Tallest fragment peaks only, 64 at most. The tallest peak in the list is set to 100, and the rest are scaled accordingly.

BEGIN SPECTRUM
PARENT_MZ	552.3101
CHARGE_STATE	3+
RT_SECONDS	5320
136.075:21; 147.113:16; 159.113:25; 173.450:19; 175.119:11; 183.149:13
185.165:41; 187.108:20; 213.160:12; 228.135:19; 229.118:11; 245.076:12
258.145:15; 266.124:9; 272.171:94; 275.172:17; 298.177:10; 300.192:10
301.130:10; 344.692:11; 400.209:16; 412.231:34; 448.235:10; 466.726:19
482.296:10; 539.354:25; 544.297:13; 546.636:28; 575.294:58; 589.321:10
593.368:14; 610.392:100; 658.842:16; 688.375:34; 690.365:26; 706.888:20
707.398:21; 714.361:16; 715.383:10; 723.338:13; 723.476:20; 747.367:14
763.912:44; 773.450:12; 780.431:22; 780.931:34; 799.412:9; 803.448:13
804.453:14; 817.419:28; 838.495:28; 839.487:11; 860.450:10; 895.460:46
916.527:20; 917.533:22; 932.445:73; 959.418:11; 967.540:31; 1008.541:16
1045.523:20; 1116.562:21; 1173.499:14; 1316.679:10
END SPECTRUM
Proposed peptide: KPLSIAIDELYHQK (secure)
PTMs: none | Molecular formula: C76H123N19O22 | Calculated monoisotopic mass: 1653.9090 Da | Precursor mass error: -0.3 ppm | Matched intensity: 55% | Bonds covered: 12 of 13 | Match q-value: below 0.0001
Ion assignments: y1 147.113, y2 275.172, y3 412.231, y4 575.294, y5 688.375, y5 2+ 344.692, y6 817.419, y7 932.445, y7 2+ 466.726, y8 1045.523, y9 1116.562, y11 1316.679, y11 2+ 658.842, y12 2+ 715.383, y13 2+ 763.912, b5 539.354, b6 610.392, b7 723.476, b8 838.495, b9 967.540, y2-NH3 258.145, y6-H2O 799.412, y6-H2O 2+ 400.209, b6-NH3 593.368, prec-NH3 3+ 546.636, ID internal 229.118, DE internal 245.076, HQ internal 266.124, PLS internal 298.177, YH internal 301.130, PLSIA internal 482.296, immonium Y 136.075
Looks chimeric with: SVLLTAEELK (2+, m/z 551.82): b2 187.108, b3 300.192, y5 589.321, y6 690.365, y7 803.448, y8 916.527

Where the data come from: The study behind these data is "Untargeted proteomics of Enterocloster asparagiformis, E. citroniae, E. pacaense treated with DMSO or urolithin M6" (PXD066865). Conditions of this sample: material: cell lysate; treatment: vehicle (DMSO); time: 4 h. Protein cleavage by trypsin. Spectra from Orbitrap Fusion.